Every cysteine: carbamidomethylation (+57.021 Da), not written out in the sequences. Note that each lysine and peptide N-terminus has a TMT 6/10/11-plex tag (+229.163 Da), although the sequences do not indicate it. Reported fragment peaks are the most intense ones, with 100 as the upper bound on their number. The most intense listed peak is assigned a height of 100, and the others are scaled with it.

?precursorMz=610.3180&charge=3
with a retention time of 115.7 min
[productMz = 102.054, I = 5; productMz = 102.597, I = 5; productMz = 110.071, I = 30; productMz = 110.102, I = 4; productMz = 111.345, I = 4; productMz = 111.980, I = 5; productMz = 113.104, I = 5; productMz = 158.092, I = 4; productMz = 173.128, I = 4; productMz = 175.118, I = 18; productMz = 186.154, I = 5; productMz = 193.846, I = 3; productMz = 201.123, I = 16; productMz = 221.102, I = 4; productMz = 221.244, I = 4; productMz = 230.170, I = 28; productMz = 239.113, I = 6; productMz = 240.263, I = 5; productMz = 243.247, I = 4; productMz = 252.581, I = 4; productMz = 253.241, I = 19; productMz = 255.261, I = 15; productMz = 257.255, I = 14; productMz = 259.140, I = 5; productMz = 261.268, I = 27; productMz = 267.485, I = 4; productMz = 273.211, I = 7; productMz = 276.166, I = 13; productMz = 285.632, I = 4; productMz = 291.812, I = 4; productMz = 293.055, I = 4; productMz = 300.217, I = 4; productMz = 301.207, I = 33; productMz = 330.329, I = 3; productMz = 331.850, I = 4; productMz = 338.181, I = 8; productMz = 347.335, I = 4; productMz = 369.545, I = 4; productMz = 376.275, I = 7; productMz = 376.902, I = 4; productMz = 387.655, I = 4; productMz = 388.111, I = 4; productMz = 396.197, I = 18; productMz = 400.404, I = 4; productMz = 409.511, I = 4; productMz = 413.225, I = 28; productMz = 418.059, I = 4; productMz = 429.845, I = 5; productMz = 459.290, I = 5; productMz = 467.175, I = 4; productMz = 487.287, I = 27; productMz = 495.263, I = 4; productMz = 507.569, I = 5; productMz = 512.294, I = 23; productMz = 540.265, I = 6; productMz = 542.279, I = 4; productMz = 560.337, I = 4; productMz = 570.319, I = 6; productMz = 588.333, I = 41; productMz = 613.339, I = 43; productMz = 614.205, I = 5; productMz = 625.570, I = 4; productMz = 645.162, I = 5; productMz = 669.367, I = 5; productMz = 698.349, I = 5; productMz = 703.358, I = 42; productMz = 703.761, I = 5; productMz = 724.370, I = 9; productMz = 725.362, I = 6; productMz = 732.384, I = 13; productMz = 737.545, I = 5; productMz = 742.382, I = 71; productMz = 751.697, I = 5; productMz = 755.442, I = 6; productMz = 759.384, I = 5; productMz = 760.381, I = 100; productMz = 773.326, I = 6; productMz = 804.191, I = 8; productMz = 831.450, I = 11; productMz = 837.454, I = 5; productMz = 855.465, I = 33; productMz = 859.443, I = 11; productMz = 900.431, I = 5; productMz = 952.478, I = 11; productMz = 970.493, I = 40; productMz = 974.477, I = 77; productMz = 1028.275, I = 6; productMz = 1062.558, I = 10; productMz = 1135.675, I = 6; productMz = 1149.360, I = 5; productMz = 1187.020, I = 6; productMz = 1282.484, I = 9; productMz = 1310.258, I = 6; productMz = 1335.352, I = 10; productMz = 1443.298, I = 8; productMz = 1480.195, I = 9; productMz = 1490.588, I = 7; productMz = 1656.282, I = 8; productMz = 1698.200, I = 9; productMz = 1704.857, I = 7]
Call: WTNEVDLETVHTR
ID confidence: 0.99
Other possibilities: nothing close
PTMs: only the fixed ones | Elemental formula: C77[13C]4H126N21[15N]O26 | Monoisotopic mass: 1827.9318 Da | Explained intensity: 54% | Taxon: Mytilus galloprovincialis
Explained peaks:
102.054  E immonium
110.071  H immonium
158.092  y1-NH3
173.128  internal-TV-CO
175.118  y1
201.123  internal-TV
221.102  internal-HT-H2O
230.170  tag ion
239.113  internal-HT
259.140  y2-NH3
276.166  y2
338.181  internal-TVH
396.197  y3-NH3
413.225  y3
495.263  y4-NH3
512.294  y4
613.339  y5
698.349  y12-H2O 2+
724.370  y6-H2O
725.362  y6-NH3
732.384  a4
742.382  y6
760.381  b4
831.450  a5
837.454  y7-H2O
855.465  y7
859.443  b5
952.478  y8-H2O
970.493  y8
974.477  b6

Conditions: Sample organism: Mytilus galloprovincialis. Experimental condition: run type: fraction series; material: gills; mixed conditions: control, solvent control (acetone) and TDCPP 10 µg/L at 7 and 28 days; extract: high pH reversed-phase peptide fraction; fraction: fraction 3. enzyme=trypsin. Data acquired on LTQ Orbitrap Elite.